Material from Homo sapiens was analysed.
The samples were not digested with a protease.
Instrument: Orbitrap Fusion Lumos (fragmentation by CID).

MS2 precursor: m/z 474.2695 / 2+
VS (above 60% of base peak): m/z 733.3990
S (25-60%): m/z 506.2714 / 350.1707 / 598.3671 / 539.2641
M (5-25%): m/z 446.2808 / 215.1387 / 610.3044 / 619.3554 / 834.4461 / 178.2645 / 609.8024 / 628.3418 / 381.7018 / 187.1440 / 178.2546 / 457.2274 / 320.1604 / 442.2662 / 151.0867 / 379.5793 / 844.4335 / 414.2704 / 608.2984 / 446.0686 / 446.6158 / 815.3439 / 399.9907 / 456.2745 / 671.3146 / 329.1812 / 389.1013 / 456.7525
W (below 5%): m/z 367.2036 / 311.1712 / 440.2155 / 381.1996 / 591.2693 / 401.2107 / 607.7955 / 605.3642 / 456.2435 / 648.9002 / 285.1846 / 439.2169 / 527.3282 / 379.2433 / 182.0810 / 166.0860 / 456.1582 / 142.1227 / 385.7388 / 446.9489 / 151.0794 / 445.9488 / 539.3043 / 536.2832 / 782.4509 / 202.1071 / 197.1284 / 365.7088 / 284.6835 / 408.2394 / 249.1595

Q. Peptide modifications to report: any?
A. No.

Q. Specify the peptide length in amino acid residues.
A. Number of residues: 8.

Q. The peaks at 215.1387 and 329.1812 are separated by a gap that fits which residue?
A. Observed 114.0425, residue mass 114.0429, matched to asparagine (N).

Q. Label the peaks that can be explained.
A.
166.0860 → y1
187.1440 → a2
197.1284 → b2-H2O
215.1387 → b2
311.1712 → b3-H2O
329.1812 → b3
350.1707 → y3
367.2036 → y6++
414.2704 → a4
442.2662 → b4
506.2714 → y4
598.3671 → b5
619.3554 → y5
733.3990 → y6
782.4509 → b7
834.4461 → y7

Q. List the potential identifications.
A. ITNIRPSF (99%)

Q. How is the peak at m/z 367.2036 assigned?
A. The ion y6++ accounts for m/z 367.2036: the last 6 residues (NIRPSF), charge 2+.

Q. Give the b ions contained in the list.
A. b2, b3, b4, b5 and b7.

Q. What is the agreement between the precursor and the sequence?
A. From the calculated m/z, 474.2691, an error of +0.9 ppm follows.

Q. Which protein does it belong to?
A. Synaptotagmin-11 (SYT11, Q9BT88), residues 4 to 11.